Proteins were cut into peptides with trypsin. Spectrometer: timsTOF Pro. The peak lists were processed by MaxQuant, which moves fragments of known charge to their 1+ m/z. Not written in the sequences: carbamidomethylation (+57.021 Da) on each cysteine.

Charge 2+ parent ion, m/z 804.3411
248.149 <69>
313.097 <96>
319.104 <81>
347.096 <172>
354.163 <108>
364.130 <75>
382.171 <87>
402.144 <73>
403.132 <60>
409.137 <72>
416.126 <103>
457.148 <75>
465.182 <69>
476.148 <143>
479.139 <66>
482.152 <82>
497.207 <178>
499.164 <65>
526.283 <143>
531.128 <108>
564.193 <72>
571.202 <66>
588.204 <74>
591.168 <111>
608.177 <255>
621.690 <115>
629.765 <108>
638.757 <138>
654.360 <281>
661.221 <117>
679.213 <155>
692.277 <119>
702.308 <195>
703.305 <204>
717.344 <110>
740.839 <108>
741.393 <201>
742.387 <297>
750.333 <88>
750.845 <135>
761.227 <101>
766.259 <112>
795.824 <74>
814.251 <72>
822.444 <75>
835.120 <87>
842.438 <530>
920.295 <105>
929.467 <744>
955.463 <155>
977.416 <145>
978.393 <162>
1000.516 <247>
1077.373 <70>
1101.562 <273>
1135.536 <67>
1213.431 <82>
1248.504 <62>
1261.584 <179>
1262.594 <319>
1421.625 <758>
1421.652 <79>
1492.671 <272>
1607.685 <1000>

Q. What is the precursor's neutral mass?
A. With 1.00728 as the proton mass, (m/z − 1.00728) × 2 = 1606.668 Da.

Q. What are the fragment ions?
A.
ion	m/z
y5	654.360
y6 +S	741.393
y7 +T	842.438
y8 +S	929.467
y9 +A	1000.516
y10 +T	1101.562
y11 +C	1261.584
y12 +C	1421.625
y13 +A	1492.671
b3 +N[Deamidated]AC	347.096
b5 +CT	608.177
b6 +A	679.213
b7 +S	766.259
y12-H2O²⁺	702.308
b5-NH3	591.168
b6-H2O	661.221
a3	319.104
p-NH3²⁺	795.824
p	1607.685

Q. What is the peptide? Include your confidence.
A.
#1 N[Deamidated]ACCTASTSQELHK (probable, 95%)

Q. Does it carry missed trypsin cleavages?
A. The peptide contains none.

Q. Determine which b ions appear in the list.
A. b3, b5, b6 and b7.

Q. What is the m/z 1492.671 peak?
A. That peak, m/z 1492.671, is y13: the last 13 residues (ACCTASTSQELHK), charge 1+.

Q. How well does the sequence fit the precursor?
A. The theoretical value, m/z 804.3431, yields a relative error of -2.4 ppm.